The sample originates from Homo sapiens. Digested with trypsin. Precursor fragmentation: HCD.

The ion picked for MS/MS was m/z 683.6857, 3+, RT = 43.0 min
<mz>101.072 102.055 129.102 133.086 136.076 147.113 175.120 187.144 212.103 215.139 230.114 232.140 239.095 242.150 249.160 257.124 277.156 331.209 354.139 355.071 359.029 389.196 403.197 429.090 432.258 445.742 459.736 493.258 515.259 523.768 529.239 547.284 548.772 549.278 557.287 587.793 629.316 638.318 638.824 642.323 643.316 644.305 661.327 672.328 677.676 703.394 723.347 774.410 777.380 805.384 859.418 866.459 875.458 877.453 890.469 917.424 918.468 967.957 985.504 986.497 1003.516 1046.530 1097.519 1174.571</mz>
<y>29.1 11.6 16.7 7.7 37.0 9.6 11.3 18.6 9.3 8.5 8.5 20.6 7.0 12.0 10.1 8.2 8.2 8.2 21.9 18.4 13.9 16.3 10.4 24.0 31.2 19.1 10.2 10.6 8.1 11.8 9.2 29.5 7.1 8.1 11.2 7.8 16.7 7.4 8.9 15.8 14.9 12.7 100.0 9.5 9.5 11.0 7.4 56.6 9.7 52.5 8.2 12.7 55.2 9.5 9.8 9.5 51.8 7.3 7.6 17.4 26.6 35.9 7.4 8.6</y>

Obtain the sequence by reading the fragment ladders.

Precursor (3+) at m/z 683.6857: neutral mass 2048.035 Da.

The y series goes from the C-terminus, and its starting value is water plus a proton (19.018):
y1 175.120: +156.102 = R
y2 232.140: +57.020 = G
y3 331.209: +99.069 = V
y4 432.258: +101.049 = T
y5 547.284: +115.026 = D
y6 661.327: +114.043 = N
y7 774.410: +113.083 = L/I
y8 875.458: +101.048 = T
y9 1003.516: +128.058 = Q
Taking the last y ion from MH+ leaves 1045.53 = an open gap

For the b series, read from the N-terminus and start from a proton (1.007):
b? 529.239: +528.232 = an open gap
b? 642.323: +113.084 = L/I
b? 805.384: +163.061 = Y
b? 918.468: +113.084 = L/I
b? 1046.530: +128.062 = Q

Combined: [528.232]LYLQQTLNDTVGR. These steps give only the mass of each gap. Any L could be I.

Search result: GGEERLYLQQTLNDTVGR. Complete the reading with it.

528.232 = GGEER (calculated 528.229)
The whole peptide comes to 2048.029 Da, against 2048.035 measured.

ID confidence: secure
Ion assignments:
175.12	y1
232.14	y2
331.21	y3
432.26	y4
547.28	y5
661.33	y6
774.41	y7
875.46	y8
1003.52	y9
529.24	b5
642.32	b6
805.38	b7
403.20	b7++
918.47	b8
459.74	b8++
1046.53	b9
523.77	b9++
587.79	b10++
638.32	b11++
643.32	y6-H2O
644.31	y6-NH3
985.50	y9-H2O
986.50	y9-NH3
493.26	y9-H2O++
557.29	y10-H2O++
515.26	b9-NH3++
629.32	b11-H2O++
890.47	a8
677.68	precursor-H2O+++
187.14	TL-CO internal
212.10	QT-H2O internal
215.14	TL internal
230.11	QT internal
242.15	LQ internal
249.16	LY-CO internal
257.12	QQ internal
277.16	LY internal
101.07	imm. Q
102.06	imm. E
136.08	imm. Y
638.82	b11++ 13C